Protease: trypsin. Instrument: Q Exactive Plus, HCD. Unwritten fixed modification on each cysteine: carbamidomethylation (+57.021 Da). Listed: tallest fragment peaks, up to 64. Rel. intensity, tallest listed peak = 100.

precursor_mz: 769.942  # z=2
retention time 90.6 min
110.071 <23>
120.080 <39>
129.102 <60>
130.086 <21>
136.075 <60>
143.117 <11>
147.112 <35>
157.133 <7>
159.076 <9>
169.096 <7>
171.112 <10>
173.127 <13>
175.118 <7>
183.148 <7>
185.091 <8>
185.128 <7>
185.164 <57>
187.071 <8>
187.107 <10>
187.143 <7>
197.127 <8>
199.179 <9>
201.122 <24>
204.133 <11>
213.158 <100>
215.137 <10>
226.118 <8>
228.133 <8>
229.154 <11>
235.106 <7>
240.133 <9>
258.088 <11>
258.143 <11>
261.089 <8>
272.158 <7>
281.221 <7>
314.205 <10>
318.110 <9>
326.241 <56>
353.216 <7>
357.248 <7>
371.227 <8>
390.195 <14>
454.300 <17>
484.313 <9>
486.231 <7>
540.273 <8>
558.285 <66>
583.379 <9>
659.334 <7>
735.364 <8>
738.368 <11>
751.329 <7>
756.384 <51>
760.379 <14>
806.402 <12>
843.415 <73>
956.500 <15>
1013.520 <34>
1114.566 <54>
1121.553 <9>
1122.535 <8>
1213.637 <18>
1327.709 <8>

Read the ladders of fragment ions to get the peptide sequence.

With m/z 769.942 and charge 2+, the precursor has a neutral mass of 1537.869 Da.

The y series goes from the C-terminus, and its starting value is water plus a proton (19.018):
y1 147.112: +128.094 = K
y2 204.133: +57.021 = G
y? 390.195: +186.062 = tentatively W, or A + D, or E + G, order unknown
y? 558.285: +168.090 = tentatively A + P, order unknown
y? 659.334: +101.049 = T
y? 756.384: +97.050 = P
y? 843.415: +87.031 = S
y? 956.500: +113.085 = L/I
y? 1013.520: +57.020 = G
y? 1114.566: +101.046 = T
y? 1213.637: +99.071 = V
From the last y ion to the whole peptide (MH+): 325.24 = a gap of unknown composition

The b ions, taken from the N-terminus, build up from a proton (1.007):
b2 213.158: +212.151 = tentatively L/I + V, order unknown
b3 326.241: +113.083 = L/I
b? 583.379: +257.138 = tentatively E + K, or R + T, order unknown

Combined: (212.151 Da)LVTGLSPT(168.090 Da)(186.062 Da)GK. These steps give only the mass of each gap. Each L may be isoleucine.

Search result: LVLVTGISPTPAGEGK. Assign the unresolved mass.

The gap of 212.151 is LV, calculated 212.152.
The gap of 168.090 is PA, calculated 168.090.
The gap of 186.062 is GE, calculated 186.064.
Total: 1537.872 Da calculated, 1537.869 Da from the precursor.

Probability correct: 0.99
Fragment assignments: [(129.10, "y1-H2O+"), (130.09, "y1-NH3+"), (143.12, "GI-CO internal"), (147.11, "y1+"), (159.08, "TG internal"), (169.10, "PA internal"), (171.11, "GI internal"), (173.13, "VT-CO internal"), (185.09, "SP internal"), (185.16, "a2+"), (187.07, "GE internal"), (187.11, "y2-NH3+"), (201.12, "VT internal"), (204.13, "y2+"), (213.16, "b2+"), (226.12, "PAG internal"), (240.13, "VTG-H2O internal"), (258.14, "VTG internal"), (272.16, "TGI internal"), (314.21, "LVT internal"), (326.24, "b3+"), (371.23, "LVTG internal"), (390.20, "y4+"), (540.27, "y6-H2O+"), (558.29, "y6+"), (583.38, "b6+"), (659.33, "y7+"), (738.37, "y8-H2O+"), (756.38, "y8+"), (843.42, "y9+"), (956.50, "y10+"), (1013.52, "y11+"), (1114.57, "y12+"), (1213.64, "y13+")]